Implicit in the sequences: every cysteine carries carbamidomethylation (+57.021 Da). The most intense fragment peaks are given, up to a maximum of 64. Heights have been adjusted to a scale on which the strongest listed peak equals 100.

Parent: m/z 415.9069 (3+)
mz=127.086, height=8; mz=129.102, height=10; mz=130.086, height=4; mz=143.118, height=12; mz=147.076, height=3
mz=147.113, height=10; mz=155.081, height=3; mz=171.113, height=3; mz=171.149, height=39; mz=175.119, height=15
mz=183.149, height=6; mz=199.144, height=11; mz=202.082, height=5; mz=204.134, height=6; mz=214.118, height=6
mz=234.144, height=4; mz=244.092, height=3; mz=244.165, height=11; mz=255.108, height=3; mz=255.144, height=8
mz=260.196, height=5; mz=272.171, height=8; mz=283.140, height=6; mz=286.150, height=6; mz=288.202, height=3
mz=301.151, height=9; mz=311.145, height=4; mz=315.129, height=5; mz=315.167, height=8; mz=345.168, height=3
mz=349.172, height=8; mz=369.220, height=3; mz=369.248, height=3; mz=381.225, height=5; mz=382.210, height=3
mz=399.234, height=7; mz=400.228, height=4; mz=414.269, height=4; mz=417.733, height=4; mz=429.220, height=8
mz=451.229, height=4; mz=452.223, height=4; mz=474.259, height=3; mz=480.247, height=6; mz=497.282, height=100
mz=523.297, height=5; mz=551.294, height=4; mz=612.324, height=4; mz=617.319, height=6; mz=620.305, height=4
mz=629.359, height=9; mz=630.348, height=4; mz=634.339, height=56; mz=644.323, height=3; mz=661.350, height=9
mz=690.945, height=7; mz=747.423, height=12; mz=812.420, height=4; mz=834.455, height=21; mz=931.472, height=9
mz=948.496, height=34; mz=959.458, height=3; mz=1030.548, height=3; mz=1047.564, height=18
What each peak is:
497.282	y4
634.339	y5
171.149	a2
948.496	y8
834.455	y7
1047.564	y9
175.119	y1
747.423	y6
199.144	b2
931.472	y8-NH3
301.151	int(VNS)
272.171	y2
255.144	y2-NH3
315.167	int(NSL)
214.118	int(VN)
283.140	int(VNS-H2O)
617.319	y5-NH3
202.082	int(NS)
400.228	y3
417.733	y7++
452.223	int(NSLH)
1030.548	y9-NH3
Peptide: VVVNSLHPQPR (high, 99%)
Mods: none | Monoisotopic mass: 1244.6990 Da | Error: -0.1 ppm | Explained intensity: 64% | Backbone bonds with an ion: 9 of 10 | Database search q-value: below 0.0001 | Order not shown by the fragments: none

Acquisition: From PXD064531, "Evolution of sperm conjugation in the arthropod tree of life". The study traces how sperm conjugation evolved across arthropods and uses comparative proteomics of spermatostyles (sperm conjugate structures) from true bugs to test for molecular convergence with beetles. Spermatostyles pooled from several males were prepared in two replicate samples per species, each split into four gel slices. Recorded for this sample: organism: Cuerna striata; material: spermatostyles (pooled from several males); extract: SDS-PAGE gel slice, in-gel tryptic digest; fraction: gel slice 2. Proteolysis: trypsin. Instrument | Orbitrap Fusion Lumos.